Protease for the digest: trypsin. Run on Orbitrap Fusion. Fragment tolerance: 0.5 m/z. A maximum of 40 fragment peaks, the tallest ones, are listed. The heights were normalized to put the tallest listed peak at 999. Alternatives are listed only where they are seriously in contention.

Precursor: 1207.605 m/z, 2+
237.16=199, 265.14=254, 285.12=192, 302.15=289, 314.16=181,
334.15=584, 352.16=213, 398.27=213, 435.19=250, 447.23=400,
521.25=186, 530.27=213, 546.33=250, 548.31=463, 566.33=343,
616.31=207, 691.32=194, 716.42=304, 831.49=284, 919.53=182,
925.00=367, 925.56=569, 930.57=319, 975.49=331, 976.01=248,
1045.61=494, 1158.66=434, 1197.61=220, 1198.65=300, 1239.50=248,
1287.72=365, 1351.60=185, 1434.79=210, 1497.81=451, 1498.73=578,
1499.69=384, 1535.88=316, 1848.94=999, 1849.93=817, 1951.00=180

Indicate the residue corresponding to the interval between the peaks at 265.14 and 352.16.
With a residue mass of 87.03, serine (S) matches the gap of 87.02.

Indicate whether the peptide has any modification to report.
No, none to report.

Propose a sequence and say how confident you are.
- TYSITPTDTFELDVDAVTNIAK - 99%

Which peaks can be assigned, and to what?
y5	546.33
y7 +AV	716.42
y8 +D	831.49
y9 +V	930.57
y10 +D	1045.61
y11 +L	1158.66
y12 +E	1287.72
y13 +F	1434.79
y14 +T	1535.88
y17 +PTD	1848.94
y17^2+	925.00
y18^2+ +T	975.49
b2 +TY	265.14
b3 +S	352.16
b5 +IT	566.33
y3-NH3	314.16
b3-H2O	334.15
b4-H2O	447.23
b5-H2O	548.31
b12-H2O	1351.60
a2	237.16
parent-H2O^2+	1198.65
y17 isotope	1849.93

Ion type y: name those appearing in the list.
y5, y7, y8, y9, y10, y11, y12, y13, y14, y17 and y18.

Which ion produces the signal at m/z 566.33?
At m/z 566.33: b5, corresponding to the first 5 residues (TYSIT), charge 1+.